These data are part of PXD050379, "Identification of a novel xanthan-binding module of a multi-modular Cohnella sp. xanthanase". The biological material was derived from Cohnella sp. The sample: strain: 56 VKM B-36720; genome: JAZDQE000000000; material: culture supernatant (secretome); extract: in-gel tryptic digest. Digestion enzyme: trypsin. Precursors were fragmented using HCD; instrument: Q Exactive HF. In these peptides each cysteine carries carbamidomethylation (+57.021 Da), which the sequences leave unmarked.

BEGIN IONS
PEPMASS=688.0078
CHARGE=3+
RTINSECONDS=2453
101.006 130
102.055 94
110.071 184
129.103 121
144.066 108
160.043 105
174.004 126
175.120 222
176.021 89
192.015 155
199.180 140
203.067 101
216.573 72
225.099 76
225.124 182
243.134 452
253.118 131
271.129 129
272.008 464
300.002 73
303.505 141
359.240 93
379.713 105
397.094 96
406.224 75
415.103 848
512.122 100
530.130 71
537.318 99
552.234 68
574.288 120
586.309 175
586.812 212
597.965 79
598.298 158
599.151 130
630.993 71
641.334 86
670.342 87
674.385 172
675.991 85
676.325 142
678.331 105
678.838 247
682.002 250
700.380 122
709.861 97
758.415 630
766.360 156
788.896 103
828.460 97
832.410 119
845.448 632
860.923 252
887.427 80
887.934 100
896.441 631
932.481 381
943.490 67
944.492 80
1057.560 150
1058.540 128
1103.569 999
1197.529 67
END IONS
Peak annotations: 175.120 [y1 +R], 359.240 [y3 +LA], 674.385 [y6 +SID], 406.224 [y7(2+) +H], 641.334 [y12(2+)], 709.861 [y13(2+) +H], 788.896 [y15(2+) +GT], 832.410 [y16(2+) +S], 860.923 [y17(2+) +G], 574.288 [y17(3+)], 896.441 [y18(2+) +A], 597.965 [y18(3+)], 271.129 [b2 +(ac)-EV], 887.934 [y18-NH3(2+)], 253.118 [b2-H2O], 144.066 [a1], 243.134 [a2], 682.002 [precursor-H2O(3+)], 102.055 [immonium E], 110.071 [immonium H], 598.298 [y18(3+) isotope]
Peptide matches:
* (ac)-EVAGSGTHGDLNAHSIDLAR: 80%
Precursor neutral mass: 2061.002 Da